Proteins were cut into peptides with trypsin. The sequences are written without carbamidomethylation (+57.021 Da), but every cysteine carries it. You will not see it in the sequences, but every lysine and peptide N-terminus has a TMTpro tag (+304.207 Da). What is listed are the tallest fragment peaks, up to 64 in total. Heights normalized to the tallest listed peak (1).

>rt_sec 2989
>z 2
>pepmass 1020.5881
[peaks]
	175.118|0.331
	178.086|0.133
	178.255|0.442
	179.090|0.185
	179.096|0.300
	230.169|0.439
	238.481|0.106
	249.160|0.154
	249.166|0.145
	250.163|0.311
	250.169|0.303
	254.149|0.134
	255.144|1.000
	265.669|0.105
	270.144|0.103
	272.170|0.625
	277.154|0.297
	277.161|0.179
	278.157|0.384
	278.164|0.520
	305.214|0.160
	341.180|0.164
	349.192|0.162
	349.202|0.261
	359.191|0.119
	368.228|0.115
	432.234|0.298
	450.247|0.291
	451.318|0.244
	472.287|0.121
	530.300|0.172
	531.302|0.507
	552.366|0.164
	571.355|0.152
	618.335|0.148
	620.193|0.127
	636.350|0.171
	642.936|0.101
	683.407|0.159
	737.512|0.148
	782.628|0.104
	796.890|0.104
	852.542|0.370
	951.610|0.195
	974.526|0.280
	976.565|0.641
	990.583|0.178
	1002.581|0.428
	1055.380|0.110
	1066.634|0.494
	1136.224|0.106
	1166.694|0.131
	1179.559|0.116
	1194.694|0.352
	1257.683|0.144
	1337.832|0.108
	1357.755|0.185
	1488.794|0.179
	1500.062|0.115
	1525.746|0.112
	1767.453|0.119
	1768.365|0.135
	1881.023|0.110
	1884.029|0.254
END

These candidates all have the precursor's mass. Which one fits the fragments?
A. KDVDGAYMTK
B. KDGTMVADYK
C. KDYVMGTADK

Answer: A

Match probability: 90%
Matched peaks: 451.318 -> y1; 552.366 -> y2; 683.407 -> y3; 974.526 -> y6; 737.512 -> b1; 852.542 -> b2; 951.610 -> b3; 1066.634 -> b4; 1194.694 -> b6; 1357.755 -> b7; 1488.794 -> b8; 450.247 -> y5-H2O++; 1166.694 -> a6; 305.214 -> cleaved tag